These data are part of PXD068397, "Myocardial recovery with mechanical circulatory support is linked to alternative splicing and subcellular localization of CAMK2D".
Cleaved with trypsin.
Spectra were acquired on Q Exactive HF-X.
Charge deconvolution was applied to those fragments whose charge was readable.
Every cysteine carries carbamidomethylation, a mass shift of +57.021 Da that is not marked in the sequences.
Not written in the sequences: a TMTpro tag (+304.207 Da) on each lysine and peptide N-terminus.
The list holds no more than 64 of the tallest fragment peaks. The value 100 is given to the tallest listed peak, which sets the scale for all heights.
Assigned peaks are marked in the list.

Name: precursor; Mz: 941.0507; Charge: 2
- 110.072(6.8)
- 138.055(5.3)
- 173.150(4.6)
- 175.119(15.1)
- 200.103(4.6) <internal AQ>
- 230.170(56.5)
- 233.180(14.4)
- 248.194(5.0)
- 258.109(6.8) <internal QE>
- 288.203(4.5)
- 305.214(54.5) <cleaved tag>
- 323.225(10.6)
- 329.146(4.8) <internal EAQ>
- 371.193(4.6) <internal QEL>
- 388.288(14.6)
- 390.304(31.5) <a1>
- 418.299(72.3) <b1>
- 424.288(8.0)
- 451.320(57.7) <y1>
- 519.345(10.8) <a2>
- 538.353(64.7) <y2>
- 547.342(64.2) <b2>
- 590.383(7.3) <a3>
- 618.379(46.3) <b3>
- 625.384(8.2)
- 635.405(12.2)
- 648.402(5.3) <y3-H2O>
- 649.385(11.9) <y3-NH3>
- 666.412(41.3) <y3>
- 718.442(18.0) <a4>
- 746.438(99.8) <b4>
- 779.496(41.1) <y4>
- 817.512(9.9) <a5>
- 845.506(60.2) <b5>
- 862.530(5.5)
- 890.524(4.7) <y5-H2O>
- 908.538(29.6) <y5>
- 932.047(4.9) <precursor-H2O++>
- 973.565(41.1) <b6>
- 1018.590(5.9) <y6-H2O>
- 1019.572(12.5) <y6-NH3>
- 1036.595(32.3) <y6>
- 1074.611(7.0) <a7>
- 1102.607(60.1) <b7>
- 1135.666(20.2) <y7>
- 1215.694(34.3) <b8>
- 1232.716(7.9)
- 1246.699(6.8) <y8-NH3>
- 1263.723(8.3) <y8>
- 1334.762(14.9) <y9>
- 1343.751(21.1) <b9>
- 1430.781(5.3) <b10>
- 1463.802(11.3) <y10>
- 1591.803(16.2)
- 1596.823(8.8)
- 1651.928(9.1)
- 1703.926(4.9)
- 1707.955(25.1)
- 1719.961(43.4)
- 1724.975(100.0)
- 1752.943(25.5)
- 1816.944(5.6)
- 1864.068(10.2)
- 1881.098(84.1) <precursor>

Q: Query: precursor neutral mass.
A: 1880.087 Da, where the mass equals 2 times (m/z − 1.00728).

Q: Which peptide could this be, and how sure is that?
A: LEAQVQELQSK
How sure: high, 99%
Alternative assignments: none

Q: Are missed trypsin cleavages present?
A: Zero missed sites.

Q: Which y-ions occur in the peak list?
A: y1, y2, y3, y4, y5, y6, y7, y8, y9 and y10.

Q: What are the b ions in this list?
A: b1, b2, b3, b4, b5, b6, b7, b8, b9 and b10.